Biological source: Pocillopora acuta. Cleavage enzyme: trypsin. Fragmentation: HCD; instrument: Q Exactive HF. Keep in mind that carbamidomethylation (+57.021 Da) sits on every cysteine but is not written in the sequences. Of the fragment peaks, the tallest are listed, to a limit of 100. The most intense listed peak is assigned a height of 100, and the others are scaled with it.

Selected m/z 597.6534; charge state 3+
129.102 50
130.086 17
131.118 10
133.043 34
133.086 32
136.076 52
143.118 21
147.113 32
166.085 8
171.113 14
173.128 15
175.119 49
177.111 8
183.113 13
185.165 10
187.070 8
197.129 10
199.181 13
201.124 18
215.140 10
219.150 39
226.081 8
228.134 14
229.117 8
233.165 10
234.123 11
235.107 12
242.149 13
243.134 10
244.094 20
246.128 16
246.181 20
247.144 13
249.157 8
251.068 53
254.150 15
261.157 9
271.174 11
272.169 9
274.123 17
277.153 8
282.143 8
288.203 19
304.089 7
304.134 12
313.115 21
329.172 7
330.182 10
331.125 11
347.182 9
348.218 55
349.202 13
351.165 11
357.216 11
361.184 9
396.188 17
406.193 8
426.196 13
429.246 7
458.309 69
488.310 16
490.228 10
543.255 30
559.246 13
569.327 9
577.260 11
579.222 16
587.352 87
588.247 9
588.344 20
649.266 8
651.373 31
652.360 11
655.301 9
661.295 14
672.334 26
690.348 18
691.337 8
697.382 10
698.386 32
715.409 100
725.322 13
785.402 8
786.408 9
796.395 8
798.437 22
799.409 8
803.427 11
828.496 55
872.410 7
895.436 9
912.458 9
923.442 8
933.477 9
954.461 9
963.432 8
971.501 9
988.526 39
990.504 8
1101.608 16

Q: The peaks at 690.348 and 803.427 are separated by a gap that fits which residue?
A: The spacing comes out at 113.079. That corresponds to leucine or isoleucine (L/I), residue mass 113.084.

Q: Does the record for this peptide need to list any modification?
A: Negative.

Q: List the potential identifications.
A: {"FVNESILCLQEGILR": "99%"}

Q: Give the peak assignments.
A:
mz,ion
133.043,C(cam) immonium
175.119,y1
219.150,a2
247.144,b2
271.174,y2-NH3
288.203,y2
313.115,int(NES-H2O)
331.125,int(NES)
349.202,y6-H2O++
361.184,b3
458.309,y4
490.228,b4
559.246,b5-H2O
577.260,b5
587.352,y5
651.373,y11++
672.334,b6-H2O
690.348,b6
698.386,y6-NH3
715.409,y6
786.408,b7-NH3
803.427,b7
828.496,y7
971.501,y8-NH3
988.526,y8
1101.608,y9